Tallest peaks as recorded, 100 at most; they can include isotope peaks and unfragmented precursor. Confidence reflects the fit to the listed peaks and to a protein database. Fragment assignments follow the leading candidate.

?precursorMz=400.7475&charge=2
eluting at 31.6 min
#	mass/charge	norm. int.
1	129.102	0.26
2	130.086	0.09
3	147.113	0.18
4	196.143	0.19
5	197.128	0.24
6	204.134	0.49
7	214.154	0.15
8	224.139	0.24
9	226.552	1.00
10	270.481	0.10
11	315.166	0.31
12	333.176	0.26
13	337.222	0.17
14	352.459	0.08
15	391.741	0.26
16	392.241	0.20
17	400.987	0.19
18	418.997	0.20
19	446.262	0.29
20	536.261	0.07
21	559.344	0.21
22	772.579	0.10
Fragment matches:
  147.113 y1
  204.134 y2
  333.176 y3
  446.262 y4
  559.344 y5
  129.102 y1-H2O
  130.086 y1-NH3
  315.166 y3-H2O
  224.139 b2-H2O
  337.222 b3-H2O
  214.154 a2
  391.741 prec-H2O++
  392.241 prec-H2O++ isotope
Rank 1: QLIIEGK
Posterior probability: 80%
Close rivals: QLLIEGK, probability 15%
The I/L forms fit the peaks equally well.
Precursor neutral mass: 799.480 Da

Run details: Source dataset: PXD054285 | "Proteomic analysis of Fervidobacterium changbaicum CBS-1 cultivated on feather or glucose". Organism of origin: Fervidobacterium changbaicum. Conditions of this sample: strain: CBS-1; genome: CP026721. The protease used was trypsin. Data acquired on Orbitrap Exploris 480.